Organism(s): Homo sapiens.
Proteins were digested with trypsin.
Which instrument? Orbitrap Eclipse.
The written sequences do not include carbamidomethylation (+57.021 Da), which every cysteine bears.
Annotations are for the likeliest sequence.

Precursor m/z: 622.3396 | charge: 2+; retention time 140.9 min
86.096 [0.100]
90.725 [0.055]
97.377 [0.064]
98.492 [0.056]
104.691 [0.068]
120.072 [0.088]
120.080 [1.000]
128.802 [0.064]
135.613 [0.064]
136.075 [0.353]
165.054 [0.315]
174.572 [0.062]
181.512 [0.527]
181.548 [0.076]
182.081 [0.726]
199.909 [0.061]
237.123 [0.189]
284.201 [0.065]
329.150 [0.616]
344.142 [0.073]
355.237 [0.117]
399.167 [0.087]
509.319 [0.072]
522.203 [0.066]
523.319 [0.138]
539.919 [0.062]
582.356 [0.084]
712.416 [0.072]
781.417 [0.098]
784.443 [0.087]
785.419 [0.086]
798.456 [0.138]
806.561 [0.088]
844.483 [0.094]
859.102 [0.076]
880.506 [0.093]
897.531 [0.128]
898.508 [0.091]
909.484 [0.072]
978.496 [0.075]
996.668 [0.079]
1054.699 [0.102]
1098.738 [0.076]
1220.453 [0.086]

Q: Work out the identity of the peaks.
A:
immonium L/I: 86.096
immonium F: 120.080
immonium Y: 136.075
y1: 182.081
b3: 284.201
y2: 329.150
b4: 355.237
b6: 582.356
b7-NH3: 712.416
b8-H2O: 798.456
b9-H2O: 897.531
b9-NH3: 898.508

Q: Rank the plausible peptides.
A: LGLALNFSVFY
Posterior probability: 0.99

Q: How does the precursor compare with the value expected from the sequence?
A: The theoretical value, m/z 622.3397, yields a relative error of -0.2 ppm.

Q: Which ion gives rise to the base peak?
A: m/z 120.080 = immonium F; the immonium ion of phenylalanine.

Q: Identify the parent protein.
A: 14-3-3 protein eta (YWHAH, Q04917), residues 173 to 183; number of other genes with the same peptide: 4.

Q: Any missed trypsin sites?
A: None were missed.